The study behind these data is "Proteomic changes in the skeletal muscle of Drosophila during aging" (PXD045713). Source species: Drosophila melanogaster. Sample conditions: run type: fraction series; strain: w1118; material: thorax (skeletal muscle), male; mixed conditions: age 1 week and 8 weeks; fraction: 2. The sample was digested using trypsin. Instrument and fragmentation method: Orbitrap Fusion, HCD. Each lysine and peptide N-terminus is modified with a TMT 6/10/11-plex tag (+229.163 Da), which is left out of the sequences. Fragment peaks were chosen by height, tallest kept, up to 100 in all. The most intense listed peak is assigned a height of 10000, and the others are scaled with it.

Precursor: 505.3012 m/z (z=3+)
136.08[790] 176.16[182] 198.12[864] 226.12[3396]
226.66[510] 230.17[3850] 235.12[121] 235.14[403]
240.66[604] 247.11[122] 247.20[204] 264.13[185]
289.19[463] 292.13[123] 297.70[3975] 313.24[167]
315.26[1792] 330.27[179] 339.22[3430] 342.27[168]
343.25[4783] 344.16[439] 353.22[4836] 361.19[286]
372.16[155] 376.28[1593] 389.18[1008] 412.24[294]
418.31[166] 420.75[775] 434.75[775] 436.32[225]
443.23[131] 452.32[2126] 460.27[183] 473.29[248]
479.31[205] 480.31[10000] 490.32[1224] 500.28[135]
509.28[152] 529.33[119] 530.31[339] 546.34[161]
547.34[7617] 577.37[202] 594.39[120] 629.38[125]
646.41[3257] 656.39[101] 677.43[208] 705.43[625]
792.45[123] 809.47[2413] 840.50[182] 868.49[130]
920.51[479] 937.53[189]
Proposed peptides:
* IHPQYVGNK (near certain, 99%)
Modified residues: only the fixed ones
Mass error: -0.0 ppm
Cleavages seen: 8 of 8
From protein: Serine protease persephone (psh, Q9VWU1)
Precursor neutral mass: 1512.882 Da
Residues whose order the peaks leave open: none
Peak annotations: 136.08 is Y immonium, 198.12 is internal PQ-CO, 226.12 is internal PQ, 230.17 is tag ion, 235.12 is internal HP, 240.66 is b(2)(2+), 264.13 is internal QY-CO, 289.19 is b(3)(2+), 292.13 is internal QY, 315.26 is a(1), 343.25 is b(1), 353.22 is b(4)(2+), 376.28 is y(1), 389.18 is internal PQY, 434.75 is b(5)(2+), 452.32 is a(2), 473.29 is y(2)-NH3, 480.31 is b(2), 490.32 is y(2), 509.28 is y(7)-NH3(2+), 529.33 is y(3)-H2O, 530.31 is y(3)-NH3, 547.34 is y(3), 577.37 is b(3), 629.38 is y(4)-NH3, 646.41 is y(4), 677.43 is a(4), 705.43 is b(4), 792.45 is y(5)-NH3, 809.47 is y(5), 840.50 is a(5), 868.49 is b(5), 920.51 is y(6)-NH3, 937.53 is y(6)